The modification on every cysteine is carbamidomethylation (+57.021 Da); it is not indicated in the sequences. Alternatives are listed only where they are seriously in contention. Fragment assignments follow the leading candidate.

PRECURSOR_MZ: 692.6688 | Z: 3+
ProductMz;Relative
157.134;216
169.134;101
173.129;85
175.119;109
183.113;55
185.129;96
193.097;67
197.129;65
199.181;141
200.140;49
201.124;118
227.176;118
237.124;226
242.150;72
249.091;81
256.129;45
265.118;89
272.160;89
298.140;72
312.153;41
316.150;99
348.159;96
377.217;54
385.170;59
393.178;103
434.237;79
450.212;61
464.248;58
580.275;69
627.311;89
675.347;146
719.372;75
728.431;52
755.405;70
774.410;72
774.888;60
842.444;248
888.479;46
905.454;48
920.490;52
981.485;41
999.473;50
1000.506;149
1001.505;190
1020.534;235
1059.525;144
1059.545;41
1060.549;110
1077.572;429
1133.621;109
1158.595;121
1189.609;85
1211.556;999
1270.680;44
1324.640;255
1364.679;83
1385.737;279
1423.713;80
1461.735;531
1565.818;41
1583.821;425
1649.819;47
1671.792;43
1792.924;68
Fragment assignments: a2 at 157.134 | y1 at 175.119 | b2 at 185.129 | b3 at 242.150 | internal-TM[+15.9949]V at 348.159 | y3 at 377.217 | y4 at 464.248 | y5 at 627.311 | y6 at 755.405 | y8 at 999.473 | b10-H2O at 1059.525 | y10 at 1211.556 | y11 at 1324.640 | y12 at 1423.713 | y14 at 1671.792
Best match: ALGYTM[+15.9949]VLPDEDKYSTTR
Est. probability: 99%
Runners-up: none
Modified residues: oxidation on M6; Chemical formula: C90H142N22O32S; Theoretical neutral mass: 2074.9881 Da; Precursor mass error: -1.7 ppm; Order not shown by the fragments: A1-L2, T5-M6, P9-D10, E11-D12

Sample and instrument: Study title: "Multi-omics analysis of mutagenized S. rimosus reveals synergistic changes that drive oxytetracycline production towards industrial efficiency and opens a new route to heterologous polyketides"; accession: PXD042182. The specimen is from Streptomyces rimosus subsp. rimosus. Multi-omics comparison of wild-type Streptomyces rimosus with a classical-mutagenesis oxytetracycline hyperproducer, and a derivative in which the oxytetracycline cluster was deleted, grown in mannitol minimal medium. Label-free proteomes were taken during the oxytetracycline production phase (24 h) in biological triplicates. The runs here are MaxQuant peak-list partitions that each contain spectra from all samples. Conditions of this sample: material: cells. Proteins were cut into peptides with trypsin. MS instrument: Q Exactive HF. Processing: isotope clusters collapsed and converted to charge 1; other peaks left as measured.